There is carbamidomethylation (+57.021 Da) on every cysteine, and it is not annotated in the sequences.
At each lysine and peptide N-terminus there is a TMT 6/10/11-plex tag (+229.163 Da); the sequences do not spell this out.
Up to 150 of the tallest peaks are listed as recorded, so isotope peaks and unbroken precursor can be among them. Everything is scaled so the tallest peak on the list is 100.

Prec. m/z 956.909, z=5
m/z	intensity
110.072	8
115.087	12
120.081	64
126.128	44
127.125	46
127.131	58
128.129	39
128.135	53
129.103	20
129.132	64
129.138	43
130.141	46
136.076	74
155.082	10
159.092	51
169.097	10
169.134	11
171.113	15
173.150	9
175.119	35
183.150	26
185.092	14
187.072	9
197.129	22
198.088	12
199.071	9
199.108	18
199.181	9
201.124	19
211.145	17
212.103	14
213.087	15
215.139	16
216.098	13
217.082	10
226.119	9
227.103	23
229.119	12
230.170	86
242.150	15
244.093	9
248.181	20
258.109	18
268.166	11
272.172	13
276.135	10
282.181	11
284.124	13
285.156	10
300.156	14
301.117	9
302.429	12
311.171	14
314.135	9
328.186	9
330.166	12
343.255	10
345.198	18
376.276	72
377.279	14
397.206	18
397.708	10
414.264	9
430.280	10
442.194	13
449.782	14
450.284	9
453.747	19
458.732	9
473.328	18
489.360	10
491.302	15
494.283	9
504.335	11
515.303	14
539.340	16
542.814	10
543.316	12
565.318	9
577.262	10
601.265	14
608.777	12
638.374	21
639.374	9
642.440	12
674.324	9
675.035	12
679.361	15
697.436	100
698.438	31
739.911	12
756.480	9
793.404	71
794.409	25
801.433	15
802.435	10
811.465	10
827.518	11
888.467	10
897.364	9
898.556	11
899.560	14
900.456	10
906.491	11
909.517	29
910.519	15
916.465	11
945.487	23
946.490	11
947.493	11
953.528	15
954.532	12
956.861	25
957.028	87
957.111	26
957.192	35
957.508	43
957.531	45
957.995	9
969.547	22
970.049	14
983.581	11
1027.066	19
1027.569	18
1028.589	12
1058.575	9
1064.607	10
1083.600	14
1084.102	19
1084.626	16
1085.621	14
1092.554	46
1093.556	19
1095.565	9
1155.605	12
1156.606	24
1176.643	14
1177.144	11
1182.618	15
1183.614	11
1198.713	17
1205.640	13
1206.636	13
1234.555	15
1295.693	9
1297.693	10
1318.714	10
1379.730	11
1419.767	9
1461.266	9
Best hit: TYANNIADLLTPESGAYYELWLDGEKVLSGEPDPAVLAAR (0.90)
Mods: only the fixed ones
Molecular formula: C211[13C]8H337N49[15N]2O68
Calculated mass: 4779.4689 Da
Measured neutral mass: 4779.509 Da
Order taken from the database: T1-Y2, A7-D8, P12-Y18, E19-L20, G24-V27, S29-E31, P32-D33, P34-V36, L37-A39
Fragment ions: 126.128 = reporter ion; 127.125 = reporter ion; 127.131 = reporter ion; 128.129 = reporter ion; 128.135 = reporter ion; 129.132 = reporter ion; 129.138 = reporter ion; 130.141 = reporter ion; 136.076 = Y immonium; 159.092 = W immonium; 175.119 = y1; 198.088 = internal SGA-H2O; 216.098 = internal SGA; 230.170 = tag ion; 268.166 = internal PAV; 284.124 = internal GEP; 300.156 = internal IAD; 314.135 = internal PES; 430.280 = y4; 442.194 = internal PESGA; 494.283 = b2; 565.318 = b3; 679.361 = b4; 697.436 = y7; 698.438 = y7 iso1; 793.404 = b5; 794.409 = b5 iso1; 906.491 = b6; 909.517 = y9; 910.519 = y9 iso1; 969.547 = y17(2+); 970.049 = y17(2+) iso1; 1027.066 = y18(2+); 1027.569 = y18(2+) iso1; 1083.600 = y19(2+); 1084.102 = y19(2+) iso1; 1092.554 = b8; 1093.556 = b8 iso1; 1176.643 = y20(2+); 1177.144 = y20(2+) iso1; 1182.618 = y12; 1183.614 = y12 iso1; 1205.640 = b9; 1206.636 = b9 iso1; 1295.693 = y13; 1297.693 = y22(2+); 1318.714 = b10; 1419.767 = b11

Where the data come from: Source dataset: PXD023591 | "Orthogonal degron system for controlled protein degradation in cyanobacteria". Sampled organism(s): Synechococcus elongatus PCC 7942 = FACHB-805. Recorded for this sample: strain: PCC 7942; method: TMT labelling, nanoLC-MS/MS Q Exactive HF-X, HCD DDA; mixed conditions: uninduced, 2 h induced, 4 h induced degron system (3 replicates each). Cleaved with trypsin.